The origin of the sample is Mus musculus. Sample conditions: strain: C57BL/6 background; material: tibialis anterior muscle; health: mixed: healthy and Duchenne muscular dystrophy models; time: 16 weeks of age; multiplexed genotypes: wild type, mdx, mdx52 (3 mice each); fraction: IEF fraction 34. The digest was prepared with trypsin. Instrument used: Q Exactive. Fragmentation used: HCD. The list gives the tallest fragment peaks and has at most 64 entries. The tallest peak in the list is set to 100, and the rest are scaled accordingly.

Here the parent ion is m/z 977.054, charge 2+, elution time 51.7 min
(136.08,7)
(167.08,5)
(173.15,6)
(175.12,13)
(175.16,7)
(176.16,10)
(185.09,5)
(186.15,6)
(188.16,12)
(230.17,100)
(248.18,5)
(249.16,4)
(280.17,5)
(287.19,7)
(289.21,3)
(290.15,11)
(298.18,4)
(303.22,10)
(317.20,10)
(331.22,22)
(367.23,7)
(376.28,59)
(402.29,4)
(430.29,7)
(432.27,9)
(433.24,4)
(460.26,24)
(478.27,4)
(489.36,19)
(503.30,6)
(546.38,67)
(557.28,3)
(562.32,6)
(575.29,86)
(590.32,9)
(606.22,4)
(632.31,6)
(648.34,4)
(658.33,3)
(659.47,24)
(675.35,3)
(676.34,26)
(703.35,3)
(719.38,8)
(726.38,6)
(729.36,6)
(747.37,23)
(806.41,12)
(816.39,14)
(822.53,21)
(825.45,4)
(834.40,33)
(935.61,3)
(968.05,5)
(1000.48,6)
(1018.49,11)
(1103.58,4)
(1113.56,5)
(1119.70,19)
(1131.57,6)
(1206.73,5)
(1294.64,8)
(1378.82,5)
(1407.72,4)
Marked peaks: 376.28: y1 +K(+229.16), 489.36: y2 +L, 546.38: y3 +G, 659.47: y4 +I, 822.53: y5 +Y, 935.61: y6 +I, 1119.70: y8 +PS, 1206.73: y9 +S, 1378.82: y11 +TA, 331.22: b1 +(+229.16)-T, 460.26: b2 +E, 575.29: b3 +D, 676.34: b4 +T, 747.37: b5 +A, 834.40: b6 +S, 1018.49: b8 +PS, 1131.57: b9 +I, 1294.64: b10 +Y, 1407.72: b11 +I, 557.28: b3-H2O, 658.33: b4-H2O, 729.36: b5-H2O, 816.39: b6-H2O, 1000.48: b8-H2O, 1113.56: b9-H2O, 303.22: a1, 432.27: a2, 648.34: a4, 719.38: a5, 806.41: a6, 1103.58: a9, 968.05: precursor-H2O++, 167.08: internal-SP-H2O, 185.09: internal-SP, 280.17: internal-PSI-H2O, 298.18: internal-PSI, 136.08: Y immonium, 230.17: cleaved tag
Likeliest peptide: (+229.16)-TEDTASPSIYIGLK(+229.16) [99%]
Molecular formula: C82[13C]8H147N17[15N]2O28 | Calculated mass: 1952.0872 Da | Explained intensity: 80% | Protein match: Tripartite motif-containing protein 16 (Trim16, Q99PP9) | Position in protein: 283-296 | Taxon: Mus musculus | Measured neutral mass: 1952.093 Da | Order taken from the database: P7-S8